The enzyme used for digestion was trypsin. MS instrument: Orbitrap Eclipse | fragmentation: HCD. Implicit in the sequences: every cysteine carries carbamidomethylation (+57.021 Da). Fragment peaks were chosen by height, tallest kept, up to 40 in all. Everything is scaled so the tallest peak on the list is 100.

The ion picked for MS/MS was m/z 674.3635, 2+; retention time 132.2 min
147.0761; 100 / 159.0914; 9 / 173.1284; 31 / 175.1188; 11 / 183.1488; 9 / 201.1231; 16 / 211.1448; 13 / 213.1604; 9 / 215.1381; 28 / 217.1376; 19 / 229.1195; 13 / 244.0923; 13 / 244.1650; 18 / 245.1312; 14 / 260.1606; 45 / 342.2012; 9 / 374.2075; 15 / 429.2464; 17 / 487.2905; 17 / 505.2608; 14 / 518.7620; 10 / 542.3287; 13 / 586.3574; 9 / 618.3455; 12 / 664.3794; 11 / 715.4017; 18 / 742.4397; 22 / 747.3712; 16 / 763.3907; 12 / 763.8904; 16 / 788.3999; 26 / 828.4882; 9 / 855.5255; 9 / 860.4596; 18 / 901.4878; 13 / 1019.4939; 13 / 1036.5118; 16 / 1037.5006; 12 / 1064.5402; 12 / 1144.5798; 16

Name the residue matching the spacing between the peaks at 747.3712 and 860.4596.
Delta = 113.0884; match: leucine or isoleucine (L/I) (residue mass 113.0841).

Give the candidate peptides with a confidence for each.
  LMEPIYLVEIQ (very strong, 99%)

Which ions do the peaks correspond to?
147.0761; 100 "y1+" / 159.0914; 9 "n/a" / 173.1284; 31 "n/a" / 175.1188; 11 "n/a" / 183.1488; 9 "n/a" / 201.1231; 16 "n/a" / 211.1448; 13 "n/a" / 213.1604; 9 "n/a" / 215.1381; 28 "n/a" / 217.1376; 19 "a2+" / 229.1195; 13 "n/a" / 244.0923; 13 "n/a" / 244.1650; 18 "n/a" / 245.1312; 14 "b2+" / 260.1606; 45 "y2+" / 342.2012; 9 "int. LVE" / 374.2075; 15 "int. PIY" / 429.2464; 17 "n/a" / 487.2905; 17 "int. PIYL" / 505.2608; 14 "int. YLVE" / 518.7620; 10 "n/a" / 542.3287; 13 "n/a" / 586.3574; 9 "int. PIYLV" / 618.3455; 12 "n/a" / 664.3794; 11 "n/a" / 715.4017; 18 "int. PIYLVE" / 742.4397; 22 "n/a" / 747.3712; 16 "b6+" / 763.3907; 12 "n/a" / 763.8904; 16 "n/a" / 788.3999; 26 "n/a" / 828.4882; 9 "n/a" / 855.5255; 9 "n/a" / 860.4596; 18 "b7+" / 901.4878; 13 "n/a" / 1019.4939; 13 "n/a" / 1036.5118; 16 "n/a" / 1037.5006; 12 "n/a" / 1064.5402; 12 "n/a" / 1144.5798; 16 "n/a"

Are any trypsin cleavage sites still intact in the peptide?
No missed cleavages.

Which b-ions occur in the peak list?
b2, b6 and b7.

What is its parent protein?
Elongation factor 2 (EEF2, P09445), residues 740 to 750; the same sequence is also encoded elsewhere (other genes: 3).

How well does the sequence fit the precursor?
Error in ppm: -2.3 (calculated m/z 674.3651).